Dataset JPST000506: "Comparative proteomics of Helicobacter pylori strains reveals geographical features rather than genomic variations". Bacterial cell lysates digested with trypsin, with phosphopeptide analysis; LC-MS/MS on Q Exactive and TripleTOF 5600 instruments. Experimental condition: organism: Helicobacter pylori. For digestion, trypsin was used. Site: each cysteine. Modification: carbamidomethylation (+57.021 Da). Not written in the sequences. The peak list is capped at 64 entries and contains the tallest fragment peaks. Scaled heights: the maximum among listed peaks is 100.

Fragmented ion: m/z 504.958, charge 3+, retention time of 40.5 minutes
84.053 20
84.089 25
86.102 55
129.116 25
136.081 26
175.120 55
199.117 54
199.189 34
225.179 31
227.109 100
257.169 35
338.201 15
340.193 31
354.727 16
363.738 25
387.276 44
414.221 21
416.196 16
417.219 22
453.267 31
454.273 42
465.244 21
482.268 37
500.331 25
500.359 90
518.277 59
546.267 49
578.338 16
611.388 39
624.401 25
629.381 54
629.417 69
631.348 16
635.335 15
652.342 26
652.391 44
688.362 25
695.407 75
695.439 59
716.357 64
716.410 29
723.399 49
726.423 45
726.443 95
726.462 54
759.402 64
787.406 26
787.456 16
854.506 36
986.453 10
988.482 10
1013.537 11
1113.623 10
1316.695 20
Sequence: RLM(+15.99)ELGAPEIIVR
Confidence: 99%
Modifications: oxidation on M3; Monoisotopic mass: 1511.8494 Da; Intensity explained: 41%; Taxon: Helicobacter pylori; Neutral mass: 1511.852 Da; Residues the ladder does not order: R1-M3, I11-V12
Annotated peaks:
84.053 20 ?
84.089 25 ?
86.102 55 ?
129.116 25 a1
136.081 26 ?
175.120 55 y1
199.117 54 ?
199.189 34 ?
225.179 31 ?
227.109 100 ?
257.169 35 y2-17
338.201 15 ?
340.193 31 ?
354.727 16 y6-18^2
363.738 25 y6^2
387.276 44 y3
414.221 21 ?
416.196 16 ?
417.219 22 b3
453.267 31 int. PEII
454.273 42 ?
465.244 21 ?
482.268 37 b4-64
500.331 25 ?
500.359 90 y4
518.277 59 a4
546.267 49 b4
578.338 16 ?
611.388 39 y5-18
624.401 25 ?
629.381 54 y5
629.417 69 ?
631.348 16 ?
635.335 15 ?
652.342 26 ?
652.391 44 ?
688.362 25 ?
695.407 75 ?
695.439 59 ?
716.357 64 b6
716.410 29 ?
723.399 49 ?
726.423 45 ?
726.443 95 y6
726.462 54 ?
759.402 64 ?
787.406 26 b7
787.456 16 ?
854.506 36 y8
986.453 10 ?
988.482 10 ?
1013.537 11 b9
1113.623 10 ?
1316.695 20 ?